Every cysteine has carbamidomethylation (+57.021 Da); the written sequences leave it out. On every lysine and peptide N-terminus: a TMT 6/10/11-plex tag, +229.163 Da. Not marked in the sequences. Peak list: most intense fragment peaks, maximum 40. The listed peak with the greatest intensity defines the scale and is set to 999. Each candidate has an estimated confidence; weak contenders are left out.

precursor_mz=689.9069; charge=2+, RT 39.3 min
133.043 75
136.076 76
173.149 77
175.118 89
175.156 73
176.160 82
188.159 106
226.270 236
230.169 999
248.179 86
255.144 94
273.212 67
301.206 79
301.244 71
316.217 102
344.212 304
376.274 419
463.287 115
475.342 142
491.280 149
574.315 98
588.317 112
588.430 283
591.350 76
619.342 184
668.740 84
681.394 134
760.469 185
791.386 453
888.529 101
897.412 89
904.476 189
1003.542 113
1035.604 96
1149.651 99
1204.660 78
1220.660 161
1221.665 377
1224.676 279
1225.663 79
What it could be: {"NFQGDLVK": 0.99}
Monoisotopic mass: 1377.8022 Da | Precursor error: -2.1 ppm | Backbone bonds with an ion: 6 of 7 | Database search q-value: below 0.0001 | Protein: Centromere protein F (CENPF, P49454) | Position in protein: 1455-1462 | Order taken from the database: G4-D5
Identified fragments:
mz,ion
376.274,y(1)+
475.342,y(2)+
588.430,y(3)+
760.469,y(5)+
888.529,y(6)+
1035.604,y(7)+
344.212,b(1)+
491.280,b(2)+
619.342,b(3)+
791.386,b(5)+
904.476,b(6)+
1003.542,b(7)+
316.217,a(1)+
463.287,a(2)+
591.350,a(3)+
681.394,p-NH3++
230.169,cleaved tag

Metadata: The biological material was derived from Homo sapiens. The sample: strain: SaOS-2; material: osteosarcoma cells; tmt mix: MST4 overexpression and empty vector control, three replicates each. Protease used: trypsin. The instrument was Orbitrap Fusion, and the fragmentation method was HCD.